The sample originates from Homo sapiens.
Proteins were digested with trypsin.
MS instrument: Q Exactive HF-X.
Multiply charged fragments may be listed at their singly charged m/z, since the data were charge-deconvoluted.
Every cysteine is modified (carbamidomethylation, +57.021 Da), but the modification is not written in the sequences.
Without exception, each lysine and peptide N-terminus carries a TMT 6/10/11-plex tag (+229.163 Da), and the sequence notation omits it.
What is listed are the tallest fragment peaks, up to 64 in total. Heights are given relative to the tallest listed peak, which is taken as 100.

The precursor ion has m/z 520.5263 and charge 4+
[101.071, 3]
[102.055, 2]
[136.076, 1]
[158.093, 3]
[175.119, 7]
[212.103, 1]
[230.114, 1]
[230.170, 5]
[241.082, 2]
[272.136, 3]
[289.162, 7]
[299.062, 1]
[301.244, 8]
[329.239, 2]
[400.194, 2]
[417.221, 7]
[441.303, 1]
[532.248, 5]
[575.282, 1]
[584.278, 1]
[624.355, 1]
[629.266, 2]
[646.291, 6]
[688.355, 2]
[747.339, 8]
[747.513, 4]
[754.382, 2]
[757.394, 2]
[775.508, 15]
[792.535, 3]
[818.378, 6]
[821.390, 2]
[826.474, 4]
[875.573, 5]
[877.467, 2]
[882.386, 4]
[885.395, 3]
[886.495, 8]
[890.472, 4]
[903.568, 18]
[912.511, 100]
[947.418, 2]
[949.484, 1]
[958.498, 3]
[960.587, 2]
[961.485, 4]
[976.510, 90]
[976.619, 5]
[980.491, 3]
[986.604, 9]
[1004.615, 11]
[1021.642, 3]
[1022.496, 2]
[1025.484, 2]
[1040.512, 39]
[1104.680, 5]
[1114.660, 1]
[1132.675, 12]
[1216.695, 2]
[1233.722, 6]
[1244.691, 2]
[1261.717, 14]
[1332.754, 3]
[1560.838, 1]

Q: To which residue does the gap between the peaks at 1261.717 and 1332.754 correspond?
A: For a gap of 71.037, the match is alanine (A), with residue mass 71.037.

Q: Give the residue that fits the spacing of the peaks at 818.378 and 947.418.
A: The gap comes to 129.040. The residue that fits is glutamate (E), residue mass 129.043.

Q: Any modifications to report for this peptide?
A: None to report.

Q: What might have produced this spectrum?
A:
* TSKQTQEATNDQNR, 99%

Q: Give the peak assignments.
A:
m/z 101.071: Q immonium
m/z 102.055: E immonium
m/z 158.093: y1-NH3
m/z 175.119: y1
m/z 230.170: intact tag
m/z 272.136: y2-NH3
m/z 289.162: y2
m/z 400.194: y3-NH3
m/z 417.221: y3
m/z 532.248: y4
m/z 629.266: y5-NH3
m/z 646.291: y5
m/z 747.339: y6
m/z 747.513: a3
m/z 775.508: b3
m/z 818.378: y7
m/z 875.573: a4
m/z 903.568: b4
m/z 947.418: y8
m/z 976.619: a5
m/z 986.604: b5-H2O
m/z 1004.615: b5
m/z 1104.680: a6
m/z 1114.660: b6-H2O
m/z 1132.675: b6
m/z 1233.722: a7
m/z 1244.691: b7-NH3
m/z 1261.717: b7
m/z 1332.754: b8

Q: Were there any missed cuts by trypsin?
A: Number missed: 1, directly after K3.